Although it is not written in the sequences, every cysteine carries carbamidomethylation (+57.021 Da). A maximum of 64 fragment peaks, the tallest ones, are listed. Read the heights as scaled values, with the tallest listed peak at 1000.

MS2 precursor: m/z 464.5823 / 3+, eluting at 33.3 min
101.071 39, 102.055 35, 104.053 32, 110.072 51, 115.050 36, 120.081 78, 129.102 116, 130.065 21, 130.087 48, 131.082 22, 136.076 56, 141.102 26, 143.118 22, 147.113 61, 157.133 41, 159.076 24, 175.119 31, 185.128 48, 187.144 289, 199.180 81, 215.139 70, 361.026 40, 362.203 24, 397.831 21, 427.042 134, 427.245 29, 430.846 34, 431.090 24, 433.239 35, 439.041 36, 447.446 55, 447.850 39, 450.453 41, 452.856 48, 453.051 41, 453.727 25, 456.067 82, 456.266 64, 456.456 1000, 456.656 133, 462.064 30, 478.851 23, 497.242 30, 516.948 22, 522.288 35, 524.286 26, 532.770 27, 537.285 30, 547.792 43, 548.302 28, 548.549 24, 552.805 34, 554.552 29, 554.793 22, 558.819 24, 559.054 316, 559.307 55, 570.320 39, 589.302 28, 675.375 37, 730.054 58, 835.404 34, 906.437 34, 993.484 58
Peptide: TLLASACK[GG]ASQK [99%]
Modifications: a diglycine remnant of ubiquitin on K8
Elemental formula: C57H102N18O20S
Precursor error: +0.9 ppm
Backbone bonds with an ion: 8 of 11
Neutral mass: 1390.725 Da
Stretches of unproven order: T1-L2, L3-A4, S10-Q11
Ions assigned:
mz,ion
101.071,imm Q
129.102,y1-H2O+
130.087,y1-NH3+
147.113,y1+
187.144,a2+
215.139,b2+
362.203,y3+
433.239,y4+
453.727,y7++
497.242,y8++
589.302,y10++
675.375,y5+
835.404,y6+
906.437,y7+
993.484,y8+

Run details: The origin of the sample is Mus musculus. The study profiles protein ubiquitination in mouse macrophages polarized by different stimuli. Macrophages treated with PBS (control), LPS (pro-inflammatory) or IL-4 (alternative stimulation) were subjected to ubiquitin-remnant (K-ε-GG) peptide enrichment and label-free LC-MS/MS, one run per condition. Protease for the digest: trypsin. Recorded with HCD fragmentation (instrument: Q Exactive).